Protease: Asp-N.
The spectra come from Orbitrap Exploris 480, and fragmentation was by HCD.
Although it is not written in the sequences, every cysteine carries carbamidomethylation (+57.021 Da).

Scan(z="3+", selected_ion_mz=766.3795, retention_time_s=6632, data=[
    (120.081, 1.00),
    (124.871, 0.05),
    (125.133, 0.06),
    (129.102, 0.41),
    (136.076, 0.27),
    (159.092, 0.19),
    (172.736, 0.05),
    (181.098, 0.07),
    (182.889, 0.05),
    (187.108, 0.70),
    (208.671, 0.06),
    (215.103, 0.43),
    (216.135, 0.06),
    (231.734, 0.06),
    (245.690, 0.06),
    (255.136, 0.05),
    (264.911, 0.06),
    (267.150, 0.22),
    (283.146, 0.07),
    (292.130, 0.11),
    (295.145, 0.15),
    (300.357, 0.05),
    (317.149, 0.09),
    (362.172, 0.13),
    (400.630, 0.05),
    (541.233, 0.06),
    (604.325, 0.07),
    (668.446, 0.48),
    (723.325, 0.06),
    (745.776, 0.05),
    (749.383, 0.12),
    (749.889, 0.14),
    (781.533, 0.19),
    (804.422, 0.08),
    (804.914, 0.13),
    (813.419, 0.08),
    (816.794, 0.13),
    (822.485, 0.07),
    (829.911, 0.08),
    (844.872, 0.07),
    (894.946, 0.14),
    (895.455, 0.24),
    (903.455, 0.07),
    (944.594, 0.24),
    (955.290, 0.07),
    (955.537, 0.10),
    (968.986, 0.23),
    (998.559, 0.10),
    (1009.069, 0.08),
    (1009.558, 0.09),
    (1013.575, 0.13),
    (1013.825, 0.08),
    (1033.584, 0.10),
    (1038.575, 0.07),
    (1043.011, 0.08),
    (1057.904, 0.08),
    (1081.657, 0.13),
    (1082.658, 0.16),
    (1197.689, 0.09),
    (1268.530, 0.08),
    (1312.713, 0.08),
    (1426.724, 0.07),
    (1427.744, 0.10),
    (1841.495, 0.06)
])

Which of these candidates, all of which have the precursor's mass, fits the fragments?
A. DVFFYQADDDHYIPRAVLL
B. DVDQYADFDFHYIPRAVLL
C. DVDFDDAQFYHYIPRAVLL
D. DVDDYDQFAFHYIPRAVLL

A, i.e. DVFFYQADDDHYIPRAVLL.

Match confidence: 0.99
Interpreted peaks: y6 at 668.45; y7 +I at 781.53; y8 +Y at 944.59; y9 +H at 1081.66; y12 +DDD at 1426.72; y13²⁺ +A at 749.38; y14²⁺ +Q at 813.42; y15²⁺ +Y at 894.95; b2 +DV at 215.10; b3 +F at 362.17; y14-H2O²⁺ at 804.42; y14-NH3²⁺ at 804.91; a2 at 187.11; internal FF-CO at 267.15; internal YQ at 292.13; internal FF at 295.15; imm(F) at 120.08; imm(Y) at 136.08; y13²⁺ isotope at 749.89; y15²⁺ isotope at 895.46; y9 isotope at 1082.66